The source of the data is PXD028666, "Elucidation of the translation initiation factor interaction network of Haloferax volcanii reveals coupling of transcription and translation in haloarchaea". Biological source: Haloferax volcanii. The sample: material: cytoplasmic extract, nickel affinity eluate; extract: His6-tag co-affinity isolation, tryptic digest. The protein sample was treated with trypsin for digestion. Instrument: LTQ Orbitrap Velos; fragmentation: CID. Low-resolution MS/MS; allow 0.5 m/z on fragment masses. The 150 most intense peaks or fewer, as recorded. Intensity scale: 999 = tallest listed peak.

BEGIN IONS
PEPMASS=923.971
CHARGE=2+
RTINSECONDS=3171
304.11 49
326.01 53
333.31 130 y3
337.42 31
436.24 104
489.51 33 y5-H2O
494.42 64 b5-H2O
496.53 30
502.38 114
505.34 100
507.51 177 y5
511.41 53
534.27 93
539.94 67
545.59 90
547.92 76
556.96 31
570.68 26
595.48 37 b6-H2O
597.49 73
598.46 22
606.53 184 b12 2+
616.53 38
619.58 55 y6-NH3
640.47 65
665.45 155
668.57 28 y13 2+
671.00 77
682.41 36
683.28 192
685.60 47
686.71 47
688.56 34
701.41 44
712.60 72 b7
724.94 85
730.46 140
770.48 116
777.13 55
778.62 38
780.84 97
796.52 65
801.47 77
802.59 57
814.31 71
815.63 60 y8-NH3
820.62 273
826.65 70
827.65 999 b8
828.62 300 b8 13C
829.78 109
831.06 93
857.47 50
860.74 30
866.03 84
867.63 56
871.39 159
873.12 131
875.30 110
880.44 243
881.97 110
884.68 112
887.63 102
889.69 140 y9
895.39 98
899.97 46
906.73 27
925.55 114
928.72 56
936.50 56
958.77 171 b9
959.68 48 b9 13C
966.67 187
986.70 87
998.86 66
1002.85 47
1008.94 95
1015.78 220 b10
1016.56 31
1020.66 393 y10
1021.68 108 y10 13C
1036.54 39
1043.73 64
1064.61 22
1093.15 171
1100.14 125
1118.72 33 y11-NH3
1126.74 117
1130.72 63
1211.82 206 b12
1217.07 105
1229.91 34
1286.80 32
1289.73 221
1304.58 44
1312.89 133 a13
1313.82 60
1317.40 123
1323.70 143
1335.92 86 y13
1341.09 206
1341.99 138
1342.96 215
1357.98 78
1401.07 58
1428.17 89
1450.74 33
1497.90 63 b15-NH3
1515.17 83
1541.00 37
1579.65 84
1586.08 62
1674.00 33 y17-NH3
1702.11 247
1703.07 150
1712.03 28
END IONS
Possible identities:
1. RLGGQTVDMGPVESSSVK: very strong, 99%
Modified residues: none
Formula: C76H131N23O28S
Theoretical neutral mass: 1845.9255 Da
Explained intensity: 32%
Bonds covered: 8 of 17
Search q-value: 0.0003
Organism: Haloferax volcanii
Observed mass: 1845.927 Da